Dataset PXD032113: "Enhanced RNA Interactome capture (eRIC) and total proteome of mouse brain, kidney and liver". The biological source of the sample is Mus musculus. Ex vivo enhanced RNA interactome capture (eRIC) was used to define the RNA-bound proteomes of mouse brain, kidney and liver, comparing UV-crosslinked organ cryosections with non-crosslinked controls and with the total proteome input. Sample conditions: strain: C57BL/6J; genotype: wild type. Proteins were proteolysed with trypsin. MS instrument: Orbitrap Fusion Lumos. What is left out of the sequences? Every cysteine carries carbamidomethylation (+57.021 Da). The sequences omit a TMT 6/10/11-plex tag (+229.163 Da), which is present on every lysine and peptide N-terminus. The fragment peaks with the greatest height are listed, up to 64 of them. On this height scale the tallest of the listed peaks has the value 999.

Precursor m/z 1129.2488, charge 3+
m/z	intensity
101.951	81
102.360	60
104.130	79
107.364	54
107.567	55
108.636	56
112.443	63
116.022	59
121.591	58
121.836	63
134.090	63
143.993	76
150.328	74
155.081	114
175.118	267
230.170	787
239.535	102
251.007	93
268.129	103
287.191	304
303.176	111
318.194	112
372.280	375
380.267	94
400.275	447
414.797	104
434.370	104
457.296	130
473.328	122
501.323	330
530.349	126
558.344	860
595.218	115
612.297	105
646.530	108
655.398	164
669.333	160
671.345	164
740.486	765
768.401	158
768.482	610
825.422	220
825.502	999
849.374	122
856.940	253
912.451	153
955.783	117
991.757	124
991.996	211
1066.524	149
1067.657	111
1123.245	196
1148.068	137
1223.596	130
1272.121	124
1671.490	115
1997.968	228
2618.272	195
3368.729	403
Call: GLTGPIGP[Oxidation]P[Oxidation]GP[Oxidation]AGAP[Oxidation]GDKGEAGPSGPP[Oxidation]GPTGAR (confidence 30%)
Precursor neutral mass: 3384.725 Da
Assigned peaks:
101.951	81	?
102.360	60	?
104.130	79	?
107.364	54	?
107.567	55	?
108.636	56	?
112.443	63	?
116.022	59	?
121.591	58	?
121.836	63	?
134.090	63	?
143.993	76	?
150.328	74	?
155.081	114	internal GP
175.118	267	y1
230.170	787	cleaved tag
239.535	102	?
251.007	93	?
268.129	103	internal GPP[Oxidation]
287.191	304	b1
303.176	111	y3
318.194	112	?
372.280	375	a2
380.267	94	?
400.275	447	b2
414.797	104	?
434.370	104	?
457.296	130	?
473.328	122	a3
501.323	330	b3
530.349	126	a4
558.344	860	b4
595.218	115	?
612.297	105	?
646.530	108	?
655.398	164	b5
669.333	160	?
671.345	164	y7
740.486	765	a6
768.401	158	y8
768.482	610	b6
825.422	220	y9
825.502	999	b7
849.374	122	?
856.940	253	?
912.451	153	y10
955.783	117	?
991.757	124	?
991.996	211	?
1066.524	149	y12
1067.657	111	?
1123.245	196	prec-18^3
1148.068	137	?
1223.596	130	?
1272.121	124	y26-18^2
1671.490	115	?
1997.968	228	?
2618.272	195	y27
3368.729	403	?